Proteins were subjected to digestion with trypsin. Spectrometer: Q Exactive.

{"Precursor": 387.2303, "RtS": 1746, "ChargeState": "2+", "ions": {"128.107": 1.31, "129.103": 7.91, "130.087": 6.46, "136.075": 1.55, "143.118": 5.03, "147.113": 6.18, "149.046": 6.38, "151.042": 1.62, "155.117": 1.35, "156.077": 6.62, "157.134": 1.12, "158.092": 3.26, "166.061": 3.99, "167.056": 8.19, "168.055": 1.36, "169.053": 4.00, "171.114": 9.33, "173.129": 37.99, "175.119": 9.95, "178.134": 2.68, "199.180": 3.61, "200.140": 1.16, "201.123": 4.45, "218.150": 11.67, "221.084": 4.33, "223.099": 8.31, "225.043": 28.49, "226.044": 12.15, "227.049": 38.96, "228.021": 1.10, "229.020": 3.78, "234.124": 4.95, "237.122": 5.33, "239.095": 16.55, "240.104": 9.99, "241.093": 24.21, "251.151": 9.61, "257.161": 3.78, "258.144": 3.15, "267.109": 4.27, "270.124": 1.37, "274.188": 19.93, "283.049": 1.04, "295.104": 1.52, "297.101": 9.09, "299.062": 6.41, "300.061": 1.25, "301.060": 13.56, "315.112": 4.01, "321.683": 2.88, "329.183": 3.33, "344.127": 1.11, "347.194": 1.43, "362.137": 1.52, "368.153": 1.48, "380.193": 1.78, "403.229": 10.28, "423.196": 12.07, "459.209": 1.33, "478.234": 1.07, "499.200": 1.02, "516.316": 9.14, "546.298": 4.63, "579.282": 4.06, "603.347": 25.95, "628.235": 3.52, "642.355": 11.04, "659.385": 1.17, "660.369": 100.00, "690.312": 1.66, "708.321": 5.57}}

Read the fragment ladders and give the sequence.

Charge 2+ and m/z 387.2303 put the neutral mass of the precursor at 772.446 Da.

y series, read from the C-terminus, beginning at water plus a proton (19.018):
y1 175.119: +156.101 = R
y2 274.188: +99.069 = V
y3 403.229: +129.041 = E
y4 516.316: +113.087 = L/I
y5 603.347: +87.031 = S
y6 660.369: +57.022 = G
Mass difference, last y ion to MH+: 113.08 = L/I

Reading from the N-terminal end, the b series starts at a proton (1.007):
b2 171.114: +170.107 = a gap that could be A + V, or G + L/I
b3 258.144: +87.030 = S

The matched peptide reads IGSLEVR and has a calculated mass of 772.444 Da. The mass differences alone cannot distinguish L from I.

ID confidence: firm, 99%
What each peak is: a2 at 143.118, y1-NH3 at 158.092, b2 at 171.114, y1 at 175.119, y2-NH3 at 257.161, b3 at 258.144, y2 at 274.188, y6-H2O²⁺ at 321.683, y3 at 403.229, y4 at 516.316, y5 at 603.347, y6-H2O at 642.355, y6 at 660.369